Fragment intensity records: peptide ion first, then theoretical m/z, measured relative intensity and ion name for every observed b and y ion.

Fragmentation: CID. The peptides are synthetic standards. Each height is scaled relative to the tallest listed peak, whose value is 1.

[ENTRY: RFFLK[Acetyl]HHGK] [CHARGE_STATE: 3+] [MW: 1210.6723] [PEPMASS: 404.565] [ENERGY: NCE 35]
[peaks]
<147.113, 0.07> y1,<171.100, 0.02> y3^2,<204.134, 0.33> y2,<239.630, 0.26> y4^2,<304.177, 0.08> b2,
<324.682, 0.26> y5^2,<341.193, 0.71> y3,<367.721, 0.14> b5^2,<381.224, 0.11> y6^2,<436.250, 0.34> b6^2,
<451.245, 0.55> b3,<454.759, 0.04> y7^2,<478.252, 0.82> y4,<504.780, 0.57> b7^2,<528.293, 0.07> y8^2,
<533.291, 1.00> b8^2,<564.329, 0.44> b4,<648.358, 0.30> y5,<734.435, 0.58> b5,<761.442, 0.04> y6,
<871.494, 0.30> b6,<908.510, 0.01> y7

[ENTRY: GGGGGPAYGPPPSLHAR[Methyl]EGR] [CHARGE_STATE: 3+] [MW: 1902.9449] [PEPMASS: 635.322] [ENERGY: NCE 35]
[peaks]
<232.140, 0.02> y2,<286.115, 0.04> b5,<301.672, 0.02> y5^2,<370.202, 0.02> y6^2,<383.167, 0.02> b6,
<454.204, 0.06> b7,<470.260, 0.05> y8^2,<518.786, 0.02> y9^2,<531.300, 0.02> y4,<567.312, 0.08> y10^2,
<602.337, 0.08> y5,<615.839, 0.69> y11^2,<617.268, 0.42> b8,<644.349, 1.00> y12^2,<674.289, 0.07> b9,
<725.881, 0.57> y13^2,<739.396, 0.02> y6,<761.400, 0.09> y14^2,<771.342, 0.01> b10,<772.392, 0.01> b17^2,
<809.926, 0.23> y15^2,<836.913, 0.02> b18^2,<838.437, 0.05> y16^2,<852.480, 0.02> y7,<865.424, 0.03> b19^2,
<866.948, 0.03> y17^2,<868.395, 0.01> b11,<923.969, 0.01> y19^2,<939.512, 0.02> y8,<1036.565, 0.01> y9,
<1052.480, 0.01> b13

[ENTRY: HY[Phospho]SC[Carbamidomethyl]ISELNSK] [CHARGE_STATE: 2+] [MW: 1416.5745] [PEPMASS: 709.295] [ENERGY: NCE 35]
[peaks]
<234.145, 0.02> y2,<348.188, 0.04> y3,<381.096, 0.28> b2,<461.272, 0.06> y4,<468.128, 0.01> b3,
<590.314, 0.03> y5,<592.726, 0.01> b9^2,<628.159, 0.09> b4,<636.242, 0.04> b10^2,<677.346, 1.00> y6,
<741.243, 0.07> b5,<790.430, 0.02> y7,<828.275, 0.02> b6,<950.461, 0.03> y8,<957.317, 0.06> b7,
<1037.493, 0.27> y9,<1070.401, 0.07> b8,<1184.444, 0.05> b9,<1271.476, 0.02> b10,<1280.523, 0.14> y10

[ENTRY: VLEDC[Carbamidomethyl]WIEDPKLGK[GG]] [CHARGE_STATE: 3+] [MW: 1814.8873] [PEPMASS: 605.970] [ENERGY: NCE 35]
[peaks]
<213.160, 0.09> b2,<261.156, 0.02> y1,<318.177, 0.02> y2,<328.708, 0.13> y5^2,<342.202, 0.02> b3,
<386.222, 0.03> y6^2,<431.261, 0.02> y3,<450.743, 0.03> y7^2,<457.229, 0.02> b4,<507.285, 0.04> y8^2,
<559.356, 0.01> y4,<617.260, 0.02> b5,<656.409, 0.19> y5,<680.340, 0.06> y10^2,<737.853, 0.16> y11^2,
<749.866, 0.01> b12^2,<771.436, 0.07> y6,<778.377, 0.04> b13^2,<802.375, 1.00> y12^2,<803.339, 0.14> b6,
<858.917, 0.10> y13^2,<900.479, 0.08> y7,<916.423, 0.05> b7,<1013.563, 0.01> y8,<1045.466, 0.02> b8,
<1160.493, 0.04> b9

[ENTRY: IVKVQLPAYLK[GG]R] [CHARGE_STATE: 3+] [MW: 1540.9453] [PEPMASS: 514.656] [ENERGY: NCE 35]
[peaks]
<175.119, 0.02> y1,<213.160, 0.06> b2,<265.674, 0.02> y3^2,<341.255, 0.08> b3,<347.206, 0.10> y4^2,
<389.763, 0.07> b7^2,<417.257, 0.18> y2,<425.281, 0.10> b8^2,<431.251, 1.00> y6^2,<440.323, 0.02> b4,
<487.793, 0.09> y7^2,<506.813, 0.06> b9^2,<530.341, 0.18> y3,<551.822, 0.02> y8^2,<563.355, 0.03> b10^2,
<568.382, 0.07> b5,<601.356, 0.06> y9^2,<665.404, 0.39> y10^2,<681.466, 0.30> b6,<684.424, 0.07> b11^2,
<693.404, 0.23> y4,<714.938, 0.14> y11^2,<764.441, 0.10> y5,<849.556, 0.06> b8,<861.494, 0.15> y6,
<1012.619, 0.02> b9